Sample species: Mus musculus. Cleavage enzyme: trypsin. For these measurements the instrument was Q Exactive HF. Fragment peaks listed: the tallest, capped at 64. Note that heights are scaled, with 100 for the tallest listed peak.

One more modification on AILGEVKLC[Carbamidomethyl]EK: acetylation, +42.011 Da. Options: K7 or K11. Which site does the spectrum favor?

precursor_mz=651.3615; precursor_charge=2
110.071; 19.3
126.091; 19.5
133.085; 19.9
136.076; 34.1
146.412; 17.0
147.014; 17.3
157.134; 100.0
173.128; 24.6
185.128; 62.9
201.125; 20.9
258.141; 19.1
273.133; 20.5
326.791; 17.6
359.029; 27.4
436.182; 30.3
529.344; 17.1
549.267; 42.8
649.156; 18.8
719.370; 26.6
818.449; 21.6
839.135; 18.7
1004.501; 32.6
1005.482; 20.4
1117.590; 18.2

Assigned site K7: AILGEVK[Acetyl]LC[Carbamidomethyl]EK. y3 at 436.182 and y4 at 549.267 can be matched with the modification on K7, but not with it on K11.

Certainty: confident
Assigned peaks: K(ac)-17 immonium at 126.091, a2 at 157.134, b2 at 185.128, y2-18 at 258.141, y3 at 436.182, y4 at 549.267, y5 at 719.370, y6 at 818.449, y8 at 1004.501, y9 at 1117.590